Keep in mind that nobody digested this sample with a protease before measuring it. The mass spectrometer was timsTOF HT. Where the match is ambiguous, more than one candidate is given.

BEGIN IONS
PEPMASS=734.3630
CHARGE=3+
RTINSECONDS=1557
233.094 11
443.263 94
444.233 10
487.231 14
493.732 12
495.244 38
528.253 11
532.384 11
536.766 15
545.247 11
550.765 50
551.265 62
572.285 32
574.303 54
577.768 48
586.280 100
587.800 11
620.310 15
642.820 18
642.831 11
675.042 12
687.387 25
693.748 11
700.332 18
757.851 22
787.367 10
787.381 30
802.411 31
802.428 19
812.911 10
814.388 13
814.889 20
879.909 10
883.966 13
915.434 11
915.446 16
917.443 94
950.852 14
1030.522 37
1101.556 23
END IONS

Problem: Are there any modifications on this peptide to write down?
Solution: No, none.

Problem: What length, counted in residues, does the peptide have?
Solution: 19 residues long.

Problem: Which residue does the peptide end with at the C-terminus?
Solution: Lysine, symbol K.

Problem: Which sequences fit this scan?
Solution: MEQRLEQGQAIDDLMPAQK [0.99]

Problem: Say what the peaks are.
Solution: 586.280 b10++ | 443.263 y4 | 917.443 y8 | 551.265 b9++ M+1 | 574.303 y5 | 550.765 b9++ | 577.768 b10-NH3++ | 1030.522 y9 | 802.411 y7 | 787.381 b6 | 687.387 y6 | 1101.556 y10 | 757.851 b13++ | 814.889 b14++ M+1 | 642.820 b11++ | 700.332 b12++ | 814.388 b14++ | 233.094 a2 | 915.434 b7 | 545.247 b4 | 879.909 b15++

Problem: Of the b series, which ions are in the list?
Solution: b4, b6, b7, b9, b10, b11, b12, b13, b14 and b15.

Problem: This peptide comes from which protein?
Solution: Creatine kinase B-type (Ckb, Q04447), residues 363 to 381.

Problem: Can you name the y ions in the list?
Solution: y4, y5, y6, y7, y8, y9 and y10.